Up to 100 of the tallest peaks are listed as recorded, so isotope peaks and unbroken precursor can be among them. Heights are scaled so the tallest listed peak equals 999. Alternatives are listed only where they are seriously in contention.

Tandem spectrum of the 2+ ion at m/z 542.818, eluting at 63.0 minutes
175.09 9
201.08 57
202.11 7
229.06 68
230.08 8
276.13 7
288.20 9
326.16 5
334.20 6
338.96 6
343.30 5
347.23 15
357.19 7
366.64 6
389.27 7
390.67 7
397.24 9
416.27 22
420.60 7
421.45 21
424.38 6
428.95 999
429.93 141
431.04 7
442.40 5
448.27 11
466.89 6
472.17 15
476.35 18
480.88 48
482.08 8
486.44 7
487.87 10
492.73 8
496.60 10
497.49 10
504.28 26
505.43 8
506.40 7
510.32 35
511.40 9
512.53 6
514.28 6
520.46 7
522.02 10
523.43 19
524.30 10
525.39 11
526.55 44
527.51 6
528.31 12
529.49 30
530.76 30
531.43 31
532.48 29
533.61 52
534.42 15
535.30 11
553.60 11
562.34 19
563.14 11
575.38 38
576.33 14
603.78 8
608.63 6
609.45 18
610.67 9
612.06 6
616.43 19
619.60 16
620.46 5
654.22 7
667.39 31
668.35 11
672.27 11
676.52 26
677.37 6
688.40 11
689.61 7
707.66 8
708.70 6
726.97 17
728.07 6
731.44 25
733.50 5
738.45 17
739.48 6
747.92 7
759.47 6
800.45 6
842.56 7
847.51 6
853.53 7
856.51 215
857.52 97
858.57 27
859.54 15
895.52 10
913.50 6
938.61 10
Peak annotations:
mz,ion
428.95,y8^2
856.51,y8
857.52,y8 iso1
229.06,b2
201.08,a2
575.38,y5
510.32,b5
576.33,y5 iso1
511.40,b5 iso1
Match: DIPAIVESIK (confident, 99%)
Modified residues: none; Formula: C49H85N11O16; Explained intensity: 55%; Cleavages seen: 2 of 9; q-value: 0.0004

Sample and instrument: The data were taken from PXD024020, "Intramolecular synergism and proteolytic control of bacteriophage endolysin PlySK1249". Species in the dataset: Streptococcus agalactiae FSL S3-026 and Streptococcus dysgalactiae subsp. equisimilis SK1249. Proteins were subjected to digestion with trypsin. The fragment scans are low resolution (about ±0.5 m/z).